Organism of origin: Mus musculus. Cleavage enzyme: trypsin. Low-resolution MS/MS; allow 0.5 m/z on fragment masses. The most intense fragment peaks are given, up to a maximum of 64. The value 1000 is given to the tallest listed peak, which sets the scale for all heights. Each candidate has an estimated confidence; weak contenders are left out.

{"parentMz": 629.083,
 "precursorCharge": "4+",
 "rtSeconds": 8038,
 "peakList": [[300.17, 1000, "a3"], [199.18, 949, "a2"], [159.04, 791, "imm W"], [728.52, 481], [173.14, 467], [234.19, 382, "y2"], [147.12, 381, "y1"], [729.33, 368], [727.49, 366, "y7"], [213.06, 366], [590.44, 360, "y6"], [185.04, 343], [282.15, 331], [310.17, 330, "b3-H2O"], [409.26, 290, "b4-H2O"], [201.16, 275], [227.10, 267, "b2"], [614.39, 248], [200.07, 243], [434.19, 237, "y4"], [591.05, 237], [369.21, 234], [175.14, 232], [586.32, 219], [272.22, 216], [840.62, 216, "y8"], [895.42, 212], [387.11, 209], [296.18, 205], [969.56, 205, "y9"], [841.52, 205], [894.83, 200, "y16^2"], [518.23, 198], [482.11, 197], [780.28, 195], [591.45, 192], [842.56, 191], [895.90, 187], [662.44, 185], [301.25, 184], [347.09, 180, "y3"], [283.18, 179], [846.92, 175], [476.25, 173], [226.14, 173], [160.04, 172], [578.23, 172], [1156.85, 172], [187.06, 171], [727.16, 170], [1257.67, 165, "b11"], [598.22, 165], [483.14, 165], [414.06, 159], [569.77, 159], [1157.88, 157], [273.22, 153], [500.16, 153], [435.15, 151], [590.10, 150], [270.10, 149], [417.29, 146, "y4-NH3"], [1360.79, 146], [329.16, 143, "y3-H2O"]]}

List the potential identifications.
LLTVWLPDSMTTWEIHGVSLSK
Assignment confidence: 0.99

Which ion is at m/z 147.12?
The signal at m/z 147.12 is annotated y1: the last residue (K), charge 1+.

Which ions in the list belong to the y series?
y1, y2, y3, y4, y6, y7, y8, y9 and y16.